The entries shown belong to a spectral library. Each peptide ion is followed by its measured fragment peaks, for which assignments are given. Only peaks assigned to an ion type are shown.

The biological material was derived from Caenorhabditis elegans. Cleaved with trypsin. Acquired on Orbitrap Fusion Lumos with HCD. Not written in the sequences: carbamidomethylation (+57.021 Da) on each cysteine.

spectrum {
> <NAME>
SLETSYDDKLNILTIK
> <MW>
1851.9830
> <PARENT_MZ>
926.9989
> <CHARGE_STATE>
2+
(129.10,17) [y1-H2O] (136.08,13) [imm. Y] (147.11,27) [y1] (173.13,100) [a2] (201.12,77) [b2] (213.09,10) [internal ET-H2O]
(215.14,15) [internal LT] (231.10,16) [internal ET] (243.13,13) [internal LE] (260.20,25) [y2] (330.17,42) [b3] (361.25,34) [y3]
(431.22,17) [b4] (474.33,25) [y4] (500.24,15) [b5-H2O] (587.41,11) [y5] (701.46,25) [y6] (711.90,17) [y12(2+)]
(762.42,52) [y13(2+)] (814.54,27) [y7] (817.94,11) [y14-H2O(2+)] (826.95,26) [y14(2+)] (918.49,18) [parent-NH3(2+)] (942.64,24) [y8]
(1057.67,24) [y9] (1134.53,10) [b10-H2O] (1152.53,13) [b10] (1172.69,50) [y10] (1266.59,41) [b11] (1335.76,38) [y11]
(1379.69,24) [b12] (1422.78,50) [y12] (1492.76,11) [b13] (1523.83,29) [y13] (1652.87,11) [y14]
}
Reliability: 99%